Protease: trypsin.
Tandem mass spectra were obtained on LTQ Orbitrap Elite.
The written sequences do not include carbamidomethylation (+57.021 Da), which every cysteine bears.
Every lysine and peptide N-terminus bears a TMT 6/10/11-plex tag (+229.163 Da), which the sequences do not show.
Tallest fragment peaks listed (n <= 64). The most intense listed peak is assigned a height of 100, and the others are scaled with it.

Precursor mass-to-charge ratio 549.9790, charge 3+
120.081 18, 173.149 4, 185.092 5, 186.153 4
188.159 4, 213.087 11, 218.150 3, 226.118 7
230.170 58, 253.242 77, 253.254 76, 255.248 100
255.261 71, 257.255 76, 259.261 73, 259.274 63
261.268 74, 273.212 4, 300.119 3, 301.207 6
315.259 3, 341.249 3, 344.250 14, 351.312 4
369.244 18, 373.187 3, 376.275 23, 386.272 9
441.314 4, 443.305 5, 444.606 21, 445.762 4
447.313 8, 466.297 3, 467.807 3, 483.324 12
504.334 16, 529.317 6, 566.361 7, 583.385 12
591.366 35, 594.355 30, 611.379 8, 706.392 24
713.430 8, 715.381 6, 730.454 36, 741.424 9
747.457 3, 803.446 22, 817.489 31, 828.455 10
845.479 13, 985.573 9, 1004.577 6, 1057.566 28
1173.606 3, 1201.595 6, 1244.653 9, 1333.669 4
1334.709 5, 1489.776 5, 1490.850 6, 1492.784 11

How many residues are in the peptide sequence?
It has 11 residues.

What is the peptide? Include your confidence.
1. RPQFSPDSGAK, 0.99

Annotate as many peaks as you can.
imm. F (120.081); cleaved tag (230.170); internal SPD (300.119); internal PQF (373.187); y1 (376.275); b1 (386.272); y2 (447.313); b2-NH3 (466.297); b2 (483.324); y3 (504.334); a3 (583.385); y4 (591.366); b3-NH3 (594.355); b3 (611.379); y5 (706.392); b4-NH3 (741.424); y6 (803.446); a5 (817.489); b5-NH3 (828.455); b5 (845.479); b7 (1057.566); y10-H2O (1244.653)

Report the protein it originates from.
OCIA domain-containing protein (MGAL_10B036504, A0A8B6FMU0), residues 185 to 195.

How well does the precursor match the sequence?
The error is +0.3 ppm relative to the theoretical m/z of 549.9788.

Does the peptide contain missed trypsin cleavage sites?
None present.